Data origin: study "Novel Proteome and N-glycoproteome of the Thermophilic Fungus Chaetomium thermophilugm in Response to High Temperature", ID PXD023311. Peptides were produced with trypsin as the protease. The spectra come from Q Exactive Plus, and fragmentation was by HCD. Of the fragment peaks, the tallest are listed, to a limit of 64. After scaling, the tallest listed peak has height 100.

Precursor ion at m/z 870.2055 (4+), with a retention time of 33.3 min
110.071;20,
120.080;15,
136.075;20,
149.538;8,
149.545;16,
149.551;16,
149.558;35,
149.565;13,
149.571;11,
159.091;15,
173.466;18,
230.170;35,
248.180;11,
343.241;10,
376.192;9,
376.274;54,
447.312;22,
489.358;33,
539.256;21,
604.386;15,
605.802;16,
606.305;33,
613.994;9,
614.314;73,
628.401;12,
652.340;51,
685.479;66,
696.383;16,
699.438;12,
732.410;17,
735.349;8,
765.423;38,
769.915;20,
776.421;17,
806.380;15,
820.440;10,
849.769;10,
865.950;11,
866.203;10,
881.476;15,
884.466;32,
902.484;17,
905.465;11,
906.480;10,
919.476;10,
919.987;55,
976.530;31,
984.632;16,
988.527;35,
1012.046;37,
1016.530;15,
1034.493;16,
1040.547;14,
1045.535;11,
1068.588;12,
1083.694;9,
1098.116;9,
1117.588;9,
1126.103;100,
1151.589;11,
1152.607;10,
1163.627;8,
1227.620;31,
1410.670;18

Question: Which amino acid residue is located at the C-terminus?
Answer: R (arginine).

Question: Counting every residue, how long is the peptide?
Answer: It has 26 residues.

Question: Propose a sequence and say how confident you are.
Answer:
1. [TMT6plex]-NFDEAIDK[TMT6plex]FTQAIALDPNNHILYSNR	very high

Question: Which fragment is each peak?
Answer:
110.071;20 [immonium H],
120.080;15 [immonium F],
136.075;20 [immonium Y],
149.538;8 [unassigned],
149.545;16 [unassigned],
149.551;16 [unassigned],
149.558;35 [unassigned],
149.565;13 [unassigned],
149.571;11 [unassigned],
159.091;15 [unassigned],
173.466;18 [unassigned],
230.170;35 [intact tag],
248.180;11 [unassigned],
343.241;10 [unassigned],
376.192;9 [y3],
376.274;54 [unassigned],
447.312;22 [unassigned],
489.358;33 [unassigned],
539.256;21 [y4],
604.386;15 [unassigned],
605.802;16 [y10-NH3 2+],
606.305;33 [b3],
613.994;9 [unassigned],
614.314;73 [y10 2+],
628.401;12 [unassigned],
652.340;51 [y5],
685.479;66 [unassigned],
696.383;16 [b8 2+],
699.438;12 [unassigned],
732.410;17 [unassigned],
735.349;8 [b4],
765.423;38 [y6],
769.915;20 [b9 2+],
776.421;17 [unassigned],
806.380;15 [b5],
820.440;10 [b10 2+],
849.769;10 [unassigned],
865.950;11 [precursor-NH3 4+],
866.203;10 [precursor-NH3 4+ isotope],
881.476;15 [unassigned],
884.466;32 [b11 2+],
902.484;17 [y7],
905.465;11 [unassigned],
906.480;10 [unassigned],
919.476;10 [b6],
919.987;55 [b12 2+],
976.530;31 [b13 2+],
984.632;16 [unassigned],
988.527;35 [unassigned],
1012.046;37 [b14 2+],
1016.530;15 [y8],
1034.493;16 [b7],
1040.547;14 [unassigned],
1045.535;11 [y25 3+],
1068.588;12 [b15 2+],
1083.694;9 [unassigned],
1098.116;9 [unassigned],
1117.588;9 [b16-NH3 2+],
1126.103;100 [b16 2+],
1151.589;11 [unassigned],
1152.607;10 [unassigned],
1163.627;8 [unassigned],
1227.620;31 [y10],
1410.670;18 [unassigned]

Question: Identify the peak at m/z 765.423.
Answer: The ion at m/z 765.423 is y6, corresponding to the last 6 residues (ILYSNR), charge 1+.

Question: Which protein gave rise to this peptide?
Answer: Putative heat shock protein (CTHT_0055270, G0SBY8, Chaetomium thermophilum), residues 19 to 44.

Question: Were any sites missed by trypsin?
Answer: 1 missed: after K8.